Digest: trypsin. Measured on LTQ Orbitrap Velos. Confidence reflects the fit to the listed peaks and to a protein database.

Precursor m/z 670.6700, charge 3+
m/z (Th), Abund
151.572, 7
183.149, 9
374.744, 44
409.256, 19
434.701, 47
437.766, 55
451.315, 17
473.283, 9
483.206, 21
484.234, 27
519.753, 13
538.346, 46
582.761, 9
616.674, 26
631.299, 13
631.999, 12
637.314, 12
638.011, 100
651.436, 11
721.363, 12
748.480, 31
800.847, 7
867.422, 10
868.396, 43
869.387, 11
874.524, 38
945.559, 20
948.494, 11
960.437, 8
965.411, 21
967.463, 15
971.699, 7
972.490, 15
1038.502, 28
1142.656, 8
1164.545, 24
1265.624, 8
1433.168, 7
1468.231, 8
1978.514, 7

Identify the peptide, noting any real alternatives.
[iTRAQ8plex]-SAEEM[Oxidation]VAGS[Phospho]PLSK[iTRAQ8plex] 99%

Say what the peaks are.
638.011 precursor-H3PO4(3+); 437.766 y(6)-H3PO4(2+); 538.346 y(2); 374.744 y(4)(2+); 868.396 b(5); 874.524 y(6)-H3PO4; 748.480 y(4); 1038.502 b(7); 1164.545 b(9)-H3PO4; 945.559 y(7)-H3PO4; 409.256 y(5)-H3PO4(2+); 451.315 y(1); 967.463 b(6); 721.363 b(4); 651.436 y(3); 473.283 y(7)-H3PO4(2+)